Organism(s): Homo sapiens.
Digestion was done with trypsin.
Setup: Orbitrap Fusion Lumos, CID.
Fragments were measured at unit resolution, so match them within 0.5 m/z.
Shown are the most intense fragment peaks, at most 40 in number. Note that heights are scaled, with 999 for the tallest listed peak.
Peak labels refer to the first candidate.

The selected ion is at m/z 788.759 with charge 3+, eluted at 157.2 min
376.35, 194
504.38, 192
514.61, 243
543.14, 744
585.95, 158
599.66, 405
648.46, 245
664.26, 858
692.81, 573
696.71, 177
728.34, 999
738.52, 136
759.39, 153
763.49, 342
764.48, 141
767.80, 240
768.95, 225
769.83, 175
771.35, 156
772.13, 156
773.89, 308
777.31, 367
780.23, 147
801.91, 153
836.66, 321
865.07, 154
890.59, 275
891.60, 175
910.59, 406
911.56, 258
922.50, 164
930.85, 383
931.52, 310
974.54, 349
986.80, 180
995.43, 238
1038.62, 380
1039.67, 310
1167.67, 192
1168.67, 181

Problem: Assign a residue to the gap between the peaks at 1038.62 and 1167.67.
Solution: Spacing 129.05 -> glutamate (E), residue mass 129.04.

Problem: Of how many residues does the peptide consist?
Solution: 19 residues long.

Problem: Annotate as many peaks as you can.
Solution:
376.35: y1
504.38: y3
514.61: b7++
543.14: b8++
599.66: b9++
648.46: y5
664.26: b10++
692.81: b11++
728.34: b12++
763.49: y6
764.48: y6 M+1
801.91: b13++
890.59: b6
891.60: b6 M+1
910.59: y7
911.56: y7 M+1
930.85: b16++
986.80: y18++
995.43: b18++
1038.62: y9
1039.67: y9 M+1
1167.67: y10

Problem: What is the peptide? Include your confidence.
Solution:
1. [+229.1629]-YPSLSLHGIEGAFS[+27.9949]GSGAK[+229.1629] [strong]
2. [+229.1629]-YPSLSLHGIEGAFSGS[+27.9949]GAK[+229.1629] [very weak]
The site of the modification is ambiguous.